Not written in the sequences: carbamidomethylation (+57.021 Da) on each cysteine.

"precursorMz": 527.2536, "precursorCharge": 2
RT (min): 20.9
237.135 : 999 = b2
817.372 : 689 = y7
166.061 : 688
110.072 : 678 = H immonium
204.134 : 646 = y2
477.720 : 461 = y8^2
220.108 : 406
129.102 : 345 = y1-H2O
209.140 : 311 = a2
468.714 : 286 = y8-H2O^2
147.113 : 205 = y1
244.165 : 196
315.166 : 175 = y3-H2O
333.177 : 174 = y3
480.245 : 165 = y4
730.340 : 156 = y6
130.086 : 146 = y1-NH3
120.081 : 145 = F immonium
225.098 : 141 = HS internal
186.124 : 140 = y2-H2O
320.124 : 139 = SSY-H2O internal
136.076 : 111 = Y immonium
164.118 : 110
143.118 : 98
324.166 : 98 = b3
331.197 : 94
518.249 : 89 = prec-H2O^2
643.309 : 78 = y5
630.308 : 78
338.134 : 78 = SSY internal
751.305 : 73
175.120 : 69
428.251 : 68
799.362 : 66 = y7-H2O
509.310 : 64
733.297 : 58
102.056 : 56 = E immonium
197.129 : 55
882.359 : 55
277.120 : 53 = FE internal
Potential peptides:
  VHSSYFEGK (prob. 99%)
PTMs: none; Molecular formula: C48H68N12O15; Matched intensity: 76%; Cleavages seen: 8 of 8; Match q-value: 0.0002; Source protein: IQ motif and SEC7 domain-containing protein 1 (Iqsec1, Q8R0S2); Location: 186-194; Neutral mass: 1052.493 Da; Stretches of unproven order: none

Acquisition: Material from Mus musculus was analysed. Proteins were digested with trypsin. MS instrument: Q Exactive HF.